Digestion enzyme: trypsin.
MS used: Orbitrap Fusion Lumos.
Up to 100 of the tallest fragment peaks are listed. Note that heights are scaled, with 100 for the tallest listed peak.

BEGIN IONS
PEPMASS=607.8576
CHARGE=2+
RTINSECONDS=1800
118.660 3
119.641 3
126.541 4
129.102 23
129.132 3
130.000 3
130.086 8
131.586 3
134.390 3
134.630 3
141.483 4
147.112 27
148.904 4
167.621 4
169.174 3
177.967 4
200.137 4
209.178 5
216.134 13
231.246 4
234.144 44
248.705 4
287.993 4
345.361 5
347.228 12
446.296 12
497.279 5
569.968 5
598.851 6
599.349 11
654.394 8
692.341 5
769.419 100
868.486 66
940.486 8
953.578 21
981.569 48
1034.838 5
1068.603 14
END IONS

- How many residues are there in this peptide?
  Number of residues: 11.

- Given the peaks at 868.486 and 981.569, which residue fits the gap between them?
  The distance between the peaks is 113.083, which fits the residue mass of leucine or isoleucine (L/I), 113.084.

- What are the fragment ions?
  y1-H2O at 129.102, y1-NH3 at 130.086, y1 at 147.112, y2-H2O at 216.134, y2 at 234.144, y3 at 347.228, y4 at 446.296, p-H2O++ at 598.851, p-NH3++ at 599.349, b6 at 654.394, b7 at 769.419, b8 at 868.486, a9 at 953.578, b9 at 981.569, b10 at 1068.603

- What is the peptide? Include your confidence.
  RIVVGEDVLSK
Certainty: 0.99

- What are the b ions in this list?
  b6, b7, b8, b9 and b10.

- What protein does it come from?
  Hypothetical lipoprotein (Fjoh_1211, A5FKM2), residues 96 to 106.